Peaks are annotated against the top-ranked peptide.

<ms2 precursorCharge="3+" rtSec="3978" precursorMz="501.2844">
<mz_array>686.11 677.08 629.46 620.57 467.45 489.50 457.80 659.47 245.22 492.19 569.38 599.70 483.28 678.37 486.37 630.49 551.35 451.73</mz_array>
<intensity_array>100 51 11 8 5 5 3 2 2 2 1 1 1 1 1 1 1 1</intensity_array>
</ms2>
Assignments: 467.45 = y8 2+, 629.46 = b11 2+, 686.11 = b12 2+, 457.80 = b12 3+, 620.57 = b11-H2O 2+, 677.08 = b12-H2O 2+
ID: ELRVAPEEHPVLL (strong)
Calculated monoisotopic mass: 1500.8300 Da
Error: +0.9 ppm
Order not shown by the fragments: E1-A5, P6-V11

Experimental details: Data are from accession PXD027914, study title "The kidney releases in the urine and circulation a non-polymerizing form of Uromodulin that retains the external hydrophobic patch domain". This one is from Homo sapiens. The study asks whether a non-polymerizing form of uromodulin that keeps the external hydrophobic patch (THP+EHP) exists in urine and serum. Uromodulin was immunoprecipitated from human urine (after removing polymerizing THP) or from serum and digested with trypsin or chymotrypsin to map its C terminus by LC-MS/MS with different fragmentation modes. Experimental condition: method: Orbitrap Fusion Lumos, chymotrypsin digest, CID. The protein sample was treated with chymotrypsin for digestion. Fragment ions were generated by CID. Fragment masses are of low resolution, good to about 0.5 m/z.